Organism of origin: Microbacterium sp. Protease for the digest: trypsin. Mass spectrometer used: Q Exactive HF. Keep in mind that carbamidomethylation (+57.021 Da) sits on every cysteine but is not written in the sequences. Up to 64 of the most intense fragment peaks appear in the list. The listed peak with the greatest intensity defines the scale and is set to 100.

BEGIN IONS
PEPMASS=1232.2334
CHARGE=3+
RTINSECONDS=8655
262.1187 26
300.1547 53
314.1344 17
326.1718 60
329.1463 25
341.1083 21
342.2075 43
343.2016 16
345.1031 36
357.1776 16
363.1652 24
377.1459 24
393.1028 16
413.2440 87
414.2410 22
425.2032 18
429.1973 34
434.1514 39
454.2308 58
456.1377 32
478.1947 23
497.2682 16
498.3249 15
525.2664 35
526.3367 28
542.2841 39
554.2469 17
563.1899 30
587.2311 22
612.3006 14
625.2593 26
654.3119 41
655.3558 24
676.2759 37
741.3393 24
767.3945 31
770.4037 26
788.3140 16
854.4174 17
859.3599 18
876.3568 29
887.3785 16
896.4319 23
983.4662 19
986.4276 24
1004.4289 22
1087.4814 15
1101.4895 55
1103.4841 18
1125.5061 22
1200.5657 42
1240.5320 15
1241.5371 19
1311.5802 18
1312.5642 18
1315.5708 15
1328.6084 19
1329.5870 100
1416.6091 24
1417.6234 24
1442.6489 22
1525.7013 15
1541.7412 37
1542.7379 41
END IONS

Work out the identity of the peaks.
434.1514 [y4] | 563.1899 [y5 +E] | 676.2759 [y6 +L] | 876.3568 [y8 +AE] | 1004.4289 [y9 +Q] | 1103.4841 [y10 +V] | 1329.5870 [y12 +PE] | 1416.6091 [y13 +S] | 342.2075 [b3 +LID] | 413.2440 [b4 +A] | 655.3558 [b6 +LE] | 770.4037 [b7 +D] | 1101.4895 [b10 +SED] | 1200.5657 [b11 +V] | 1328.6084 [b12 +Q] | 1442.6489 [b13 +N] | 1541.7412 [b14 +V] | 1312.5642 [y12-NH3] | 1311.5802 [b12-NH3] | 300.1547 [int(IDA)] | 314.1344 [int(SPE)] | 326.1718 [int(PEV)] | 329.1463 [int(QAE)] | 345.1031 [int(NDD)] | 357.1776 [int(EVQ)] | 363.1652 [int(FTN)] | 377.1459 [int(NFD)] | 429.1973 [int(DALE)] | 454.2308 [int(PEVQ)] | 478.1947 [int(TNFD)] | 525.2664 [int(PEVQA)] | 654.3119 [int(PEVQAE)] | 1417.6234 [y13 isotope] | 1542.7379 [b14 isotope]

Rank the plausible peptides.
LIDALEDSEDVQNVFTNFDLSPEVQAELENDDA
Certainty: confident

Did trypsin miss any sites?
There are none.

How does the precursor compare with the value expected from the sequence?
The error is +2.4 ppm, given a calculated m/z of 1232.2304.

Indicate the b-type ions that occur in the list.
b3, b4, b6, b7, b10, b11, b12, b13 and b14.